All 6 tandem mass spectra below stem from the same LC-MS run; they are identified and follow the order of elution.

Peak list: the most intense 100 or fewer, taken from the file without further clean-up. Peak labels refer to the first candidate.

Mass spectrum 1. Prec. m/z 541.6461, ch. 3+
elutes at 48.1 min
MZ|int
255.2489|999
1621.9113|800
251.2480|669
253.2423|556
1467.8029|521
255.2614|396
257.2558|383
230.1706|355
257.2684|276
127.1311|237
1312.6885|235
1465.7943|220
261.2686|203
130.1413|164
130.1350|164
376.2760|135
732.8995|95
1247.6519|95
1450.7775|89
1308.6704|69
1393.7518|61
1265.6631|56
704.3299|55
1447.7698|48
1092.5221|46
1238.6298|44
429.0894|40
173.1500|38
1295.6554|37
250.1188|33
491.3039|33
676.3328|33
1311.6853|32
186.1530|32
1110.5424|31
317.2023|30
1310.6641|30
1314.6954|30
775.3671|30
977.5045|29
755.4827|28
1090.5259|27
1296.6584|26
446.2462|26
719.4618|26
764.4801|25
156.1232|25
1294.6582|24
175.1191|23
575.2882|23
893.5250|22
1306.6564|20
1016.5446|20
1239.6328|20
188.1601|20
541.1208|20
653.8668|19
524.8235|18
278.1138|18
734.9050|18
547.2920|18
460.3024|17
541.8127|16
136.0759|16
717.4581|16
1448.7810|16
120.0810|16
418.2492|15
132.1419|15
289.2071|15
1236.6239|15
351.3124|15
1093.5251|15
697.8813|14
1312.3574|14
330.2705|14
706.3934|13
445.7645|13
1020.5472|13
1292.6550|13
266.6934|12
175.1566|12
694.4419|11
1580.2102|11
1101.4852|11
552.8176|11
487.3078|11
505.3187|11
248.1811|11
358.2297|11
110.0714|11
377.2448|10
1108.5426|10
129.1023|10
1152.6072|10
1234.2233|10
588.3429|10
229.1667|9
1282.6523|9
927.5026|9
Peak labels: {"376.2760": "y1 +K[TMT6plex]", "491.3039": "y2 +D", "460.3024": "y4 2+ +AK[TMT6plex]", "524.8235": "y5 2+ +E", "653.8668": "y7 2+ +EE", "317.2023": "b1 +[TMT6plex]-S", "446.2462": "b2 +E", "575.2882": "b3 +E", "704.3299": "b4 +E", "775.3671": "b5 +A", "1247.6519": "b7 +K[TMT6plex]D", "289.2071": "a1", "418.2492": "a2", "547.2920": "a3", "676.3328": "a4", "230.1706": "cleaved tag", "127.1311": "reporter", "130.1350": "reporter", "130.1413": "reporter"}
Putative peptide: [TMT6plex]-SEEEAK[TMT6plex]DK[TMT6plex]
Match probability: 90%

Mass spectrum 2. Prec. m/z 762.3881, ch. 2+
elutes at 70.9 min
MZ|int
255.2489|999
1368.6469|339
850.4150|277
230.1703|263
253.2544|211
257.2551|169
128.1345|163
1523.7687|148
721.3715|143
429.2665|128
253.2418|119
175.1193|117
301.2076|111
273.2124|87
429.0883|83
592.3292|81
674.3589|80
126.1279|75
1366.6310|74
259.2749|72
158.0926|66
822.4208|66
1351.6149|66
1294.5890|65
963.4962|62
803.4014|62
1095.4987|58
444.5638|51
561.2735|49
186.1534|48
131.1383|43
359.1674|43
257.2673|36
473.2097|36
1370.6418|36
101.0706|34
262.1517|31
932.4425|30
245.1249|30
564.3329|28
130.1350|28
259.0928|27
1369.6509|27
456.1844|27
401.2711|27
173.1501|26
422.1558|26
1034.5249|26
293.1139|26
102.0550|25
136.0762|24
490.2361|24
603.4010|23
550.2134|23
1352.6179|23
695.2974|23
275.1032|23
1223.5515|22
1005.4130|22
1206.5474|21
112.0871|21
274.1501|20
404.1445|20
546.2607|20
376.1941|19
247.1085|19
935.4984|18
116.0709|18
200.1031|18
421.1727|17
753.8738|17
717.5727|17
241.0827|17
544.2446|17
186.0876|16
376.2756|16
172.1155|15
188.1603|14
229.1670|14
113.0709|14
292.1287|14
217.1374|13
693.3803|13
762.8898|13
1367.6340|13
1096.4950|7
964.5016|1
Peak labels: {"175.1193": "y1 +R", "262.1517": "y2 +S", "376.1941": "y3 +N", "490.2361": "y4 +N", "561.2735": "y5 +A", "674.3589": "y6 +I", "803.4014": "y7 +E", "932.4425": "y8 +E", "1095.4987": "y9 +Y", "301.2076": "b1 +[TMT6plex]-A", "429.2665": "b2 +Q", "592.3292": "b3 +Y", "721.3715": "b4 +E", "850.4150": "b5 +E", "963.4962": "b6 +I", "158.0926": "y1-NH3", "245.1249": "y2-NH3", "359.1674": "y3-NH3", "473.2097": "y4-NH3", "544.2446": "y5-NH3", "1206.5474": "y10-NH3", "273.2124": "a1", "401.2711": "a2", "564.3329": "a3", "693.3803": "a4", "822.4208": "a5", "935.4984": "a6", "753.8738": "precursor-NH3 2+", "1523.7687": "precursor", "404.1445": "int(YEE-H2O)", "421.1727": "int(QYE)", "422.1558": "int(YEE)", "550.2134": "int(QYEE)", "101.0706": "Q immonium", "102.0550": "E immonium", "112.0871": "R-NH3 immonium", "136.0762": "Y immonium", "230.1703": "cleaved tag", "126.1279": "reporter", "128.1345": "reporter", "130.1350": "reporter", "131.1383": "reporter", "964.5016": "b6 isotope", "1096.4950": "y9 isotope"}
Putative peptide: [TMT6plex]-AQYEEIANNSR
Match probability: 99%

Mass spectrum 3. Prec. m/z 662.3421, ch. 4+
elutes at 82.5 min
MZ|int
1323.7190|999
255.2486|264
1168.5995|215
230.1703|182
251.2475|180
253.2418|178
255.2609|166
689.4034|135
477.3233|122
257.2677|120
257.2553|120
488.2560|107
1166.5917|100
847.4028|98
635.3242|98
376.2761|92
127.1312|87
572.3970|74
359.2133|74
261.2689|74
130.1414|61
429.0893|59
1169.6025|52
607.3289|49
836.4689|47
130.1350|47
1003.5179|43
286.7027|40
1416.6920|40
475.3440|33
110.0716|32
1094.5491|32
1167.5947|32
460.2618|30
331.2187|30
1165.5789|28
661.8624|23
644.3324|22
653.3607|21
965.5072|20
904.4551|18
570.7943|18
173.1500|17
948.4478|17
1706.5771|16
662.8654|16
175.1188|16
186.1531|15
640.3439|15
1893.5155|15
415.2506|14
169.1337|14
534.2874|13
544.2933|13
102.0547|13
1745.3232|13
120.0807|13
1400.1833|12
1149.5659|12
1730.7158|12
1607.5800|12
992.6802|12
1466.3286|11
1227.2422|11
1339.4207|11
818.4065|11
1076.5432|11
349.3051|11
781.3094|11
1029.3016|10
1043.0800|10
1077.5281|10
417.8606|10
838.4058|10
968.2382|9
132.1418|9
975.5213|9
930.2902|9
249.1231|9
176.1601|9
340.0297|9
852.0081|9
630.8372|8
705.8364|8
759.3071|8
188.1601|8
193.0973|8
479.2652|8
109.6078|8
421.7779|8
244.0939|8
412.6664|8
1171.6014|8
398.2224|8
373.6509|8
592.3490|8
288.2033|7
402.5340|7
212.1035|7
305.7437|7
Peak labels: {"376.2761": "y1 +K[TMT6plex]", "475.3440": "y2 +V", "572.3970": "y3 +P", "286.7027": "y3 2+", "415.2506": "b3 +[TMT6plex]-GAG", "544.2933": "b4 +E", "904.4551": "b8", "1003.5179": "b9 +V", "570.7943": "b10 2+ +H", "644.3324": "b11 2+ +F", "1416.6920": "b12 +E", "635.3242": "b11-H2O 2+", "102.0547": "E immonium", "110.0716": "H immonium", "120.0807": "F immonium", "230.1703": "cleaved tag", "127.1312": "reporter", "130.1350": "reporter", "130.1414": "reporter"}
Putative peptide: [TMT6plex]-GAGETTGTVHFEQENESAPVK[TMT6plex]
Match probability: 90%

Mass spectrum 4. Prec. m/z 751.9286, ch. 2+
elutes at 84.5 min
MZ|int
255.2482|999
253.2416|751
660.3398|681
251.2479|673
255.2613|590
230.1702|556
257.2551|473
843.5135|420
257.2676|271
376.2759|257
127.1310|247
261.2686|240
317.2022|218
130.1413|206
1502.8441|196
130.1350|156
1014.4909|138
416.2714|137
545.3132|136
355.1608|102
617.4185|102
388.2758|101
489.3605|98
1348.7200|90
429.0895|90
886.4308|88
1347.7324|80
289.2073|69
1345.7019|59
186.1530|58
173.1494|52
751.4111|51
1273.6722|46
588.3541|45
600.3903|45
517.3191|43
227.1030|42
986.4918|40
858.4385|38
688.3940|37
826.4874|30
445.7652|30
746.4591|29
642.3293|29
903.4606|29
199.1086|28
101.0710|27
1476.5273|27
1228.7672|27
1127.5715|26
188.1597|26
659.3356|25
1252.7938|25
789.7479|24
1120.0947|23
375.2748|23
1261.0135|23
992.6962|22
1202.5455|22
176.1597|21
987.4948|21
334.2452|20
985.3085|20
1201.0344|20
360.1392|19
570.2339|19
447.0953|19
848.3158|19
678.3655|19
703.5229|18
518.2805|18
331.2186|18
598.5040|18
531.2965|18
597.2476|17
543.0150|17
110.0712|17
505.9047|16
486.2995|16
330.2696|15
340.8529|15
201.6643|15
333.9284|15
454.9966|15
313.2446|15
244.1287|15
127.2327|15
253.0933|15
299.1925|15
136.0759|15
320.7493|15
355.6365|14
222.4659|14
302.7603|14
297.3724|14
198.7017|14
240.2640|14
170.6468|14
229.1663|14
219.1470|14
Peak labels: {"376.2759": "y1 +K[TMT6plex]", "489.3605": "y2 +I", "617.4185": "y3 +Q", "746.4591": "y4 +E", "843.5135": "y5 +P", "317.2022": "b1 +[TMT6plex]-S", "416.2714": "b2 +V", "545.3132": "b3 +E", "660.3398": "b4 +D", "886.4308": "b6 +PE", "1014.4909": "b7 +Q", "1127.5715": "b8 +I", "600.3903": "y3-NH3", "826.4874": "y5-NH3", "642.3293": "b4-H2O", "289.2073": "a1", "388.2758": "a2", "517.3191": "a3", "858.4385": "a6", "1502.8441": "precursor", "355.1608": "int(PEQ)", "101.0710": "Q immonium", "230.1702": "cleaved tag", "127.1310": "reporter", "130.1350": "reporter", "130.1413": "reporter"}
Putative peptide: [TMT6plex]-SVEDPEQIK[TMT6plex]
Match probability: 99%

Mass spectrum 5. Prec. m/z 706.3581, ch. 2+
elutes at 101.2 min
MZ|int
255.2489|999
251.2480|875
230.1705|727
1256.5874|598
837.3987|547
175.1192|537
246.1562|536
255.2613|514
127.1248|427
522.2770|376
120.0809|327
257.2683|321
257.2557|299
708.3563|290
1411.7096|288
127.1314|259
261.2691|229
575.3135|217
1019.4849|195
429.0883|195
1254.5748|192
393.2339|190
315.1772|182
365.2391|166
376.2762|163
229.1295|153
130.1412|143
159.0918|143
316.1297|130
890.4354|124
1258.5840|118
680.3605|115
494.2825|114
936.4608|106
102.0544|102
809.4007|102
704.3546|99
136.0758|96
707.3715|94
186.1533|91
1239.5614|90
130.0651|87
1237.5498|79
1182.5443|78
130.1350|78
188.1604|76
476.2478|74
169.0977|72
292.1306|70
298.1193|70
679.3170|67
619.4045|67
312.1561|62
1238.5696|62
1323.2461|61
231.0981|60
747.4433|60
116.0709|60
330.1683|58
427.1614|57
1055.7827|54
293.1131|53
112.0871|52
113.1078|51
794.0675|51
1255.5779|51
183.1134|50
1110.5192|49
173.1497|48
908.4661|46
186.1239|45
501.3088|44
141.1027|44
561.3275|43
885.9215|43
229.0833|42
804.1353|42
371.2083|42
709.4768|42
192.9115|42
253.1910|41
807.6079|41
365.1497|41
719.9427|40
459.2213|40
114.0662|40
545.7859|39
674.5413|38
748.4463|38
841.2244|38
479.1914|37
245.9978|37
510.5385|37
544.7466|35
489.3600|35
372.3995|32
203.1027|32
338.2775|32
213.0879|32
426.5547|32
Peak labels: {"175.1192": "y1 +R", "246.1562": "y2 +A", "476.2478": "y4 +TE", "575.3135": "y5 +V", "704.3546": "y6 +E", "890.4354": "y7 +W", "1019.4849": "y8 +E", "393.2339": "b1 +[TMT6plex]-Y", "522.2770": "b2 +E", "708.3563": "b3 +W", "837.3987": "b4 +E", "936.4608": "b5 +V", "229.1295": "y2-NH3", "459.2213": "y4-NH3", "365.2391": "a1", "494.2825": "a2", "680.3605": "a3", "809.4007": "a4", "908.4661": "a5", "1411.7096": "precursor", "312.1561": "int(EVT-H2O)", "330.1683": "int(EVT)", "102.0544": "E immonium", "112.0871": "R-NH3 immonium", "136.0758": "Y immonium", "159.0918": "W immonium", "230.1705": "cleaved tag", "127.1248": "reporter", "127.1314": "reporter", "130.1350": "reporter", "130.1412": "reporter"}
Putative peptide: [TMT6plex]-YEWEVTEAR
Match probability: 99%

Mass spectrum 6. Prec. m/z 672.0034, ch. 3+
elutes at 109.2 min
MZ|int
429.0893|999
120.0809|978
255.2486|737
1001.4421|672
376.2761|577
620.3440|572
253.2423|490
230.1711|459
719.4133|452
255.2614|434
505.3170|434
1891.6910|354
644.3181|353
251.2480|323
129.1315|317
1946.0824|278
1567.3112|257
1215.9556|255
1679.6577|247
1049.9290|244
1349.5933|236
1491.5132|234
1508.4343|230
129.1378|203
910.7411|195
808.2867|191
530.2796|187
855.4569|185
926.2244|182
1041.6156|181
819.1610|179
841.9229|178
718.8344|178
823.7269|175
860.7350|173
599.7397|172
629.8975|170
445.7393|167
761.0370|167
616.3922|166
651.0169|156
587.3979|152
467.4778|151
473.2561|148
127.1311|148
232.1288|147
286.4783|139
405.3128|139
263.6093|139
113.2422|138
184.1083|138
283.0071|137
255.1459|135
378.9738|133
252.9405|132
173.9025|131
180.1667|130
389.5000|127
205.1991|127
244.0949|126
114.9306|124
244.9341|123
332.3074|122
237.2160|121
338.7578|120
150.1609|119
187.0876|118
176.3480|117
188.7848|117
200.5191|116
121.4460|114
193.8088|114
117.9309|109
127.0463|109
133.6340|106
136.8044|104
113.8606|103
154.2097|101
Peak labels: {"376.2761": "y1 +K[TMT6plex]", "505.3170": "y2 +E", "620.3440": "y3 +D", "719.4133": "y4 +V", "473.2561": "b2 +[TMT6plex]-QD", "530.2796": "b3 +G", "644.3181": "b4 +N", "1001.4421": "b7 +NQD", "120.0809": "F immonium", "230.1711": "cleaved tag", "127.1311": "reporter", "129.1315": "reporter", "129.1378": "reporter"}
Putative peptide: [TMT6plex]-QDGNNQDFFVDEK[TMT6plex]
Match probability: 99%

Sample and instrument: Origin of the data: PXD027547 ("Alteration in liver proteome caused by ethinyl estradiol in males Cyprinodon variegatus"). The sample was obtained from Cyprinodon variegatus. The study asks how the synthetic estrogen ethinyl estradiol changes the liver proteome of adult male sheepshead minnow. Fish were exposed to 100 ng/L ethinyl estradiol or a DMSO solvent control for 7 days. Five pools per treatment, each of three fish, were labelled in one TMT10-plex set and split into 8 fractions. Sample details: run type: fraction series; material: liver; sex: male; TMT mix: 5 ethinyl estradiol 100 ng/L pools and 5 solvent control (DMSO) pools; time: 7 days exposure. Proteins were digested with trypsin. The measurements were made on LTQ Orbitrap Elite.